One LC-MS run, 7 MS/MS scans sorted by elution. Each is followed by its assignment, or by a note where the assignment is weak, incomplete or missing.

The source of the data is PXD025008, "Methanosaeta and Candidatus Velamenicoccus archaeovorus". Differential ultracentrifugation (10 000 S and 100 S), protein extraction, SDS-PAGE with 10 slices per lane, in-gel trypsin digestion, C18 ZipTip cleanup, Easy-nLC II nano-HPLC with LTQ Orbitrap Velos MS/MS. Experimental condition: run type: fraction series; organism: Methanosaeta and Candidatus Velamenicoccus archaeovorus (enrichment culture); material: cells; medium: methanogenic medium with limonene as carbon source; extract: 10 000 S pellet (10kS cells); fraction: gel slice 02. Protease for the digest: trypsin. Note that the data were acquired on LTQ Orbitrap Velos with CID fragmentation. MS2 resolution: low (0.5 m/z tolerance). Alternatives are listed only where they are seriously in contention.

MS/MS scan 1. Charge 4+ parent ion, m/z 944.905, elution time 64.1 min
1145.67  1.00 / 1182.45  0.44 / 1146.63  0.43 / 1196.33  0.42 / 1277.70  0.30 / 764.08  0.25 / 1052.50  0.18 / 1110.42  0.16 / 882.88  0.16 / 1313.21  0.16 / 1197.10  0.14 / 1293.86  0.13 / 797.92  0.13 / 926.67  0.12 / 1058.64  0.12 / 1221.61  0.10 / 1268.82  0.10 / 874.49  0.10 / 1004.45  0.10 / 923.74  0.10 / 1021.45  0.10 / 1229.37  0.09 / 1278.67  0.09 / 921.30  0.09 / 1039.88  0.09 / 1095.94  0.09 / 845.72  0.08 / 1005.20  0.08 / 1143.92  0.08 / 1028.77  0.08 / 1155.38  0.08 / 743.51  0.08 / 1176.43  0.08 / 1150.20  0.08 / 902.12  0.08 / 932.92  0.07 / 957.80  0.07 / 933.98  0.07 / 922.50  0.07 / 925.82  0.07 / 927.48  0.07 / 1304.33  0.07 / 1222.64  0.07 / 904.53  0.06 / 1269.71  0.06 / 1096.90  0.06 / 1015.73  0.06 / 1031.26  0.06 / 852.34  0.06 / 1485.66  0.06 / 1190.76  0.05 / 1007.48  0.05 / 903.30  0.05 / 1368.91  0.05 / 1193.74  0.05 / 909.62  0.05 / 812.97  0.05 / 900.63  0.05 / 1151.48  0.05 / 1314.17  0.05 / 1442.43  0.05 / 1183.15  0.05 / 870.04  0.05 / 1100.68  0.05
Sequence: LVDTC(pam)AAEFEAYTPYYYSTYEM(ox)EDESRPDTK picked at isotope +2
Estimated confidence: 0.90
Other possibilities: n/a
Mods: propionamide on C5 and oxidation on M22
Formula: C166H236N36O61S2
Intensity explained: 39%
Residues the ladder does not order: L1-E8, P14-Y15, Y16-K31
Annotation: 1145.67 is y_18 2+, 1182.45 is y_29-H2O 3+, 1196.33 is y_19 2+, 1277.70 is y_20 2+, 1313.21 is y_21 2+, 797.92 is y_19 3+, 1221.61 is b_11, 874.49 is b_8, 1021.45 is b_9, 1222.64 is b_11 13C, 1015.73 is y_16 2+, 1485.66 is b_13

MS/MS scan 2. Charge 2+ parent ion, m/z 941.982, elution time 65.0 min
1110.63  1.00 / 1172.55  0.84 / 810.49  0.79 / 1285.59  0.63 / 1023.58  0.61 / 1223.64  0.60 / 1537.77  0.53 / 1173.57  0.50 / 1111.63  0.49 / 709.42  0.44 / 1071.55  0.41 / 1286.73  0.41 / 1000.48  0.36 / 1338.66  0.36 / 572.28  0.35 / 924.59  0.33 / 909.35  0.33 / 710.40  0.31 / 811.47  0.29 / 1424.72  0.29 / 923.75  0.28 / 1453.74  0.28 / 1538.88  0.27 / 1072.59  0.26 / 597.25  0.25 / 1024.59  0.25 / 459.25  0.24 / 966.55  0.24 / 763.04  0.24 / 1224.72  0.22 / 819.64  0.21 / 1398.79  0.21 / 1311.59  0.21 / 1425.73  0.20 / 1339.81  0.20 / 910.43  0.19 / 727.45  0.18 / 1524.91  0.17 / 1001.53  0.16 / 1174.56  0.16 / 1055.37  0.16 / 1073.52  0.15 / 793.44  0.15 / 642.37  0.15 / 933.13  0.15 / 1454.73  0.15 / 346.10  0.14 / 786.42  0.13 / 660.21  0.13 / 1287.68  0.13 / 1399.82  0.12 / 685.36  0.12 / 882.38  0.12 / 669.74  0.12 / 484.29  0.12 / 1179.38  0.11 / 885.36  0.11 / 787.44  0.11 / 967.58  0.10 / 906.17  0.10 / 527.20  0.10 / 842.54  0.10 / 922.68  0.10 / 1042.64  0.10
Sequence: APDAEIITADVTFVEYK picked at isotope +1
Estimated confidence: 0.99
Other possibilities: n/a
Mods: none
Formula: C86H132N18O29
Intensity explained: 29%
Residues the ladder does not order: P2-E5, F13-K17
Annotation: 1172.55 is y_10, 1285.59 is y_11, 1173.57 is y_10 13C, 1071.55 is y_9, 1286.73 is y_11 13C, 1000.48 is y_8, 1072.59 is y_9 13C, 597.25 is b_6, 1398.79 is y_12, 1001.53 is y_8 13C, 793.44 is b_8-H2O, 786.42 is y_6, 1399.82 is y_12 13C, 685.36 is y_5, 882.38 is b_9, 484.29 is b_5, 885.36 is y_7, 906.17 is y_16 2+

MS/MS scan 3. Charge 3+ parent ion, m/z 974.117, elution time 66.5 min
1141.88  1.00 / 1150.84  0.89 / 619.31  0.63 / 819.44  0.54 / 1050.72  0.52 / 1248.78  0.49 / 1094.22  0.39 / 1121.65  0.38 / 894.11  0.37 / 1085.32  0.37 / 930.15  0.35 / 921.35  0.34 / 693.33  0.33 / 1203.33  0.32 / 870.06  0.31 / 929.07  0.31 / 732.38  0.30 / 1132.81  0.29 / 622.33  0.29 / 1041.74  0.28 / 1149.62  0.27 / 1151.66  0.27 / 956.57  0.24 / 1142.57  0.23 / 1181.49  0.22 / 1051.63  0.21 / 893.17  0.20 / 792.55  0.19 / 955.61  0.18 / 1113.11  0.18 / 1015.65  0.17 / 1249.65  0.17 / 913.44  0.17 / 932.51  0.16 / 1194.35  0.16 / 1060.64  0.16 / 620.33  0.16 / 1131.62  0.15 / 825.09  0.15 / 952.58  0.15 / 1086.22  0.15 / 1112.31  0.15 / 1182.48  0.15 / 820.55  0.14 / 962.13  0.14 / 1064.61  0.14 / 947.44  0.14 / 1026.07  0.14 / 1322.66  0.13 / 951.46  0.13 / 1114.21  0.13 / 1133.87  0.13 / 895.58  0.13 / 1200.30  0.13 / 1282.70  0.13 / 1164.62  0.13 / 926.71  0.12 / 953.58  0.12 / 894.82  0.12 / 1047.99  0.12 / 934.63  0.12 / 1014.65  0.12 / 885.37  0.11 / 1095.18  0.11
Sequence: ASENLYFQDITTGSENDIEVATQM(ox)AR picked at isotope +1
Estimated confidence: 0.90
Other possibilities: n/a
Mods: oxidation on M24
Formula: C122H191N33O48S
Intensity explained: 25%
Residues the ladder does not order: A1-L5, Q8-D9, T12-I18, Q23-R26
Annotation: 819.44 is y_15 2+, 1121.65 is y_20 2+, 921.35 is y_8, 693.33 is y_6, 1203.33 is y_21 2+, 870.06 is y_16 2+, 622.33 is y_5, 1149.62 is y_10 or b_21 2+, 1181.49 is b_10, 792.55 is y_7, 1182.48 is b_10 13C, 1064.61 is b_19 2+, 1200.30 is b_22 2+, 1282.70 is b_11, 926.71 is y_17 2+, 1047.99 is y_19 2+

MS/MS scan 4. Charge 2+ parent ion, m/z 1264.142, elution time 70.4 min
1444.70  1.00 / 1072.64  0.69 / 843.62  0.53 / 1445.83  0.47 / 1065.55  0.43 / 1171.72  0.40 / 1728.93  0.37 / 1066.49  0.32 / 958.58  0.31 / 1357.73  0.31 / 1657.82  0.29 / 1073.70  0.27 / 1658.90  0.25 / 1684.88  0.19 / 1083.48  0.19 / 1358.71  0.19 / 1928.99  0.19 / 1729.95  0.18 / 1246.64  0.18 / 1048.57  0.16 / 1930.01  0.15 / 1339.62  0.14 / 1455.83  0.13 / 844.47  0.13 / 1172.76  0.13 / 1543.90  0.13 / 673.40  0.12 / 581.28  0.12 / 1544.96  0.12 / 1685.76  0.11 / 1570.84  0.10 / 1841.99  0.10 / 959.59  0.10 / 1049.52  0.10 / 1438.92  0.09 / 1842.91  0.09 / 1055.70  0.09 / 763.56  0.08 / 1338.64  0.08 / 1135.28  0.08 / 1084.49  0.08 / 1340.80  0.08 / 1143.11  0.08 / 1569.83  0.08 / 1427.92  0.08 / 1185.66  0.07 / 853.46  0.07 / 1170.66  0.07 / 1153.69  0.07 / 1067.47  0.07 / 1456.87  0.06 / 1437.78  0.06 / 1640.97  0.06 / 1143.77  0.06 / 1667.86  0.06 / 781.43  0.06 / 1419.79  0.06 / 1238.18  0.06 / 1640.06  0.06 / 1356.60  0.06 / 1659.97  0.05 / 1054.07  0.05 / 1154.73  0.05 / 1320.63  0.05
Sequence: EIGNNASLANVSWVNN(deam)GLGQIDIK
Estimated confidence: 0.98
Other possibilities: n/a
Mods: deamidation on N16
Formula: C109H175N31O38
Intensity explained: 88%
Residues the ladder does not order: E1-I2, G3-A6, G17-L18, G19-K24
Annotation: 1444.70 is y_13, 1072.64 is y_10, 843.62 is y_8, 1445.83 is y_13 13C, 1065.55 is b_11-H2O, 1171.72 is y_11, 1728.93 is y_16, 1066.49 is b_11-H2O 13C, 958.58 is y_9, 1357.73 is y_12, 1657.82 is y_15, 1073.70 is y_10 13C, 1658.90 is y_15 13C, 1684.88 is b_16, 1083.48 is b_11, 1358.71 is y_12 13C, 1928.99 is y_18, 1729.95 is y_16 13C, 1048.57 is y_20-H2O 2+, 1930.01 is y_18 13C, 1339.62 is b_13-NH3 or y_12-H2O, 1455.83 is b_14, 844.47 is y_8 13C, 1172.76 is y_11 13C, 1543.90 is y_14, 673.40 is y_6, 581.28 is b_6-H2O, 1544.96 is y_14 13C, 1685.76 is b_16 13C, 1841.99 is y_17, 959.59 is y_9 13C, 1842.91 is y_17 13C, 1055.70 is a_11 or y_10-NH3, 763.56 is y_14-H2O 2+, 1338.64 is b_13-H2O, 1084.49 is b_11 13C, 1143.11 is y_22 2+, 1569.83 is b_15, 853.46 is b_9-NH3, 1170.66 is b_12, 1456.87 is b_14 13C, 1437.78 is b_14-H2O, 1640.97 is y_15-NH3, 1667.86 is b_16-NH3, 781.43 is b_8-H2O, 1640.06 is y_15-H2O, 1356.60 is b_13

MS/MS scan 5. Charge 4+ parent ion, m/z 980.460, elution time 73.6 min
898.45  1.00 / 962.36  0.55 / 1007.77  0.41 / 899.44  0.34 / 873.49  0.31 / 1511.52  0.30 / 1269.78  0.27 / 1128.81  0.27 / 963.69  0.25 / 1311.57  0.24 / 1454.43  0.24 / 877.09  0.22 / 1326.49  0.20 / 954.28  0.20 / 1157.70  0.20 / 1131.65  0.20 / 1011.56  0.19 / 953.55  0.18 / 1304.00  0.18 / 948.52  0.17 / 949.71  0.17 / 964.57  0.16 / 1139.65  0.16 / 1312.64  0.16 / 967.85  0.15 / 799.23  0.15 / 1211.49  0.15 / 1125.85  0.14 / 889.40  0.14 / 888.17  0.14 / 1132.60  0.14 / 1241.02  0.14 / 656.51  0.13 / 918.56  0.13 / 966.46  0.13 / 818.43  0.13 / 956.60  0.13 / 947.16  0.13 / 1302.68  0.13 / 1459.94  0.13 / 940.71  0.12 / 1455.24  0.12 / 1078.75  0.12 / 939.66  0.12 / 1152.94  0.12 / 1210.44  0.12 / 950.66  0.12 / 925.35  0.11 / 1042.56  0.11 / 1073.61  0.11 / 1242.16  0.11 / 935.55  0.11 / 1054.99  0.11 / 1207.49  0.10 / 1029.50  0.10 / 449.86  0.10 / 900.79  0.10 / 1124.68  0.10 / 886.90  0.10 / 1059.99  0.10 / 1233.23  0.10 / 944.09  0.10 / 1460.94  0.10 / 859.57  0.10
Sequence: FQVHTAPDDNGEPGTWGPWYGPAGIQQIPYEFTNK picked at isotope +1
Estimated confidence: 0.75
Other possibilities: FQVHTAPDDN(deam)GEPGTWGPWYGPAGIQQIPYEFTNK (0.15)
The extra dalton could be deamidation or an isotope peak.
Annotation (best match): 898.45 is y_7, 899.44 is y_7 13C, 1269.78 is b_24 2+, 1128.81 is b_20 2+, 1311.57 is b_12, 1454.43 is y_26 2+ or b_27 2+, 877.09 is b_16 2+, 954.28 is b_18 2+, 1011.56 is y_8, 1139.65 is y_9, 1312.64 is b_12 13C, 1241.02 is b_23 2+, 656.51 is b_12 2+, 1054.99 is y_18 2+, 449.86 is y_7 2+

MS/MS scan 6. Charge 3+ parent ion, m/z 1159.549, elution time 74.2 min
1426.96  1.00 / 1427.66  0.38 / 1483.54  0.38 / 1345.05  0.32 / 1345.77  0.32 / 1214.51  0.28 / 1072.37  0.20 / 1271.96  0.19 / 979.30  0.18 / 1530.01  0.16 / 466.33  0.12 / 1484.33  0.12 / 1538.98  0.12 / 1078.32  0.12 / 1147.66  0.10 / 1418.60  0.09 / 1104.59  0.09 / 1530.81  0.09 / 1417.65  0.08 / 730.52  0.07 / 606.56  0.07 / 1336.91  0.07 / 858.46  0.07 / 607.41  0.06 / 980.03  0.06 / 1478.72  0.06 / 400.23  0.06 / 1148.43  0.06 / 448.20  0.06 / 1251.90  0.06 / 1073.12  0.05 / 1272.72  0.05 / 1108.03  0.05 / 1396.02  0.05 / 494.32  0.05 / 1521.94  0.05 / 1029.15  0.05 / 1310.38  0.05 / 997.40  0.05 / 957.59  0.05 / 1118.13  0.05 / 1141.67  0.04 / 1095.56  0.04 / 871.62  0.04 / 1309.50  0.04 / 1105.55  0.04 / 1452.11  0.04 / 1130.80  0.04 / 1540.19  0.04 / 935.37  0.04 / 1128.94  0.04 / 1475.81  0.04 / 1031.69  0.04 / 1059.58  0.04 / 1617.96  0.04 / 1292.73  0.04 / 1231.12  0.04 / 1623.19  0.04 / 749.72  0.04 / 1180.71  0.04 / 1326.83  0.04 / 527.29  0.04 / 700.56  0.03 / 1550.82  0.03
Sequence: QDGPILYFDNGLSVN(deam)TENWHAFVQSQDPAGR
Estimated confidence: 0.40
Other possibilities: QDGPILYFDNGLSVNTEN(deam)WHAFVQSQDPAGR (0.30); QDGPILYFDN(deam)GLSVNTENWHAFVQSQDPAGR (0.15)
Annotation (best match): 1426.96 is y_25 2+, 1483.54 is y_26 2+, 1345.77 is y_24 2+, 1214.51 is y_22 2+, 1072.37 is y_19 2+, 1271.96 is y_23 2+, 979.30 is y_17 2+, 1538.98 is b_27 2+, 1418.60 is y_25-H2O 2+ or y_25-NH3 2+, 1104.59 is y_10, 1417.65 is b_25 2+, 730.52 is y_7, 858.46 is y_8, 400.23 is y_4, 494.32 is b_5-NH3, 1029.15 is y_18 2+, 1310.38 is b_23 2+, 957.59 is y_9, 871.62 is y_15 2+, 1105.55 is y_10 13C, 1623.19 is b_29 2+

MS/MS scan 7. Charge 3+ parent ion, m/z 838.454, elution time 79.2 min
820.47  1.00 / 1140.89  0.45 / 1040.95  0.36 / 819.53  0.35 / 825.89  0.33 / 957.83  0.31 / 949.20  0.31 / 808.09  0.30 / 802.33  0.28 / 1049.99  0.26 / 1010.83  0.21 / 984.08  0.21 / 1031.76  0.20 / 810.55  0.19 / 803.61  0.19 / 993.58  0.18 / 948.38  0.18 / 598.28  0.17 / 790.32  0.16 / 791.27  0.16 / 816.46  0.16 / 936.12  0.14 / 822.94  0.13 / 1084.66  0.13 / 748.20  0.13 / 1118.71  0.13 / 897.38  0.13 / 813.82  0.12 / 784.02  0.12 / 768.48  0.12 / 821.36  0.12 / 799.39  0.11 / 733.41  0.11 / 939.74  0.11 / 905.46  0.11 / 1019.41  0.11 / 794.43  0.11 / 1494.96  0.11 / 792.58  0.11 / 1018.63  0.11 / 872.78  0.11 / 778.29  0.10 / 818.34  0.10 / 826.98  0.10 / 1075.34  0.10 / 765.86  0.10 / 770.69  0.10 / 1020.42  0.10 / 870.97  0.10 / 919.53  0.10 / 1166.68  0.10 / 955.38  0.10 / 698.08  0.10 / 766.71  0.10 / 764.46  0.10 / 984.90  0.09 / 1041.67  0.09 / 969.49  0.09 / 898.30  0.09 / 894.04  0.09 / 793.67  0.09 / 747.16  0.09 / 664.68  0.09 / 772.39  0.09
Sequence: DAAGVLAGLEGLVDLVLDGGTTELGR picked at isotope +2
Estimated confidence: 0.90
Other possibilities: n/a
Mods: none
Formula: C108H183N29O39
Intensity explained: 23%
Residues the ladder does not order: D1-A7, G8-L9, G11-V13, D14-L15, G20-L24, G25-R26
Annotation: 1140.89 is b_24 2+, 957.83 is y_19 2+, 808.09 is y_16 2+, 598.28 is b_7, 790.32 is y_8, 897.38 is b_10, 768.48 is b_9, 733.41 is y_7, 905.46 is y_9, 1018.63 is y_10, 872.78 is y_17 2+, 1166.68 is b_13, 698.08 is b_15 2+, 898.30 is b_10 13C, 772.39 is y_8-H2O